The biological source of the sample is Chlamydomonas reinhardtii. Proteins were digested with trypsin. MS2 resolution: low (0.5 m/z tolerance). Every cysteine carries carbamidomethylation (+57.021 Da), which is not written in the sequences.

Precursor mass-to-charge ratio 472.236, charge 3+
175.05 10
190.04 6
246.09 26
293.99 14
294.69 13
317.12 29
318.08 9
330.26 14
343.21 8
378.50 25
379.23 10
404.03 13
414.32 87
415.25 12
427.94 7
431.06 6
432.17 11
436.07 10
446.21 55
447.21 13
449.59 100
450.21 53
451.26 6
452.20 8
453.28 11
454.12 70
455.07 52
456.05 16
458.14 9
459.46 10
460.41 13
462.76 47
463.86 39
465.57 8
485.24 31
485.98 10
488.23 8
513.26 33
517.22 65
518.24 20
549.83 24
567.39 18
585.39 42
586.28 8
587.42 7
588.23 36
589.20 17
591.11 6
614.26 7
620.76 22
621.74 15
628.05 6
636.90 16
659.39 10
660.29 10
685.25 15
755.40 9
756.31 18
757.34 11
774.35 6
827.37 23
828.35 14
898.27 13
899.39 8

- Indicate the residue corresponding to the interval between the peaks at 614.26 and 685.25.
  Taking the difference yields 70.99, in agreement with alanine (A), residue mass 71.04.

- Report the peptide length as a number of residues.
  A total of 16 residues.

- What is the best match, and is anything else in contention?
  AAAEEAAAAAAAEAAR
How sure: 99%
Lower-ranked matches: none close

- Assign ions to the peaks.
  175.05 = y1; 246.09 = y2; 317.12 = y3; 446.21 = y4; 517.22 = y5; 588.23 = y6; 294.69 = y6(2+); 659.39 = y7; 330.26 = y7(2+); 636.90 = y14(2+); 614.26 = b7; 685.25 = b8; 756.31 = b9; 827.37 = b10; 414.32 = b10(2+); 449.59 = b11(2+); 485.24 = b12(2+); 549.83 = b13(2+); 585.39 = b14(2+); 620.76 = b15(2+); 454.12 = b5-H2O; 343.21 = b4 or b8(2+); 447.21 = y4 iso1; 518.24 = y5 iso1; 589.20 = y6 iso1; 757.34 = b9 iso1; 828.35 = b10 iso1

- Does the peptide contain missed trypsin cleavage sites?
  None present.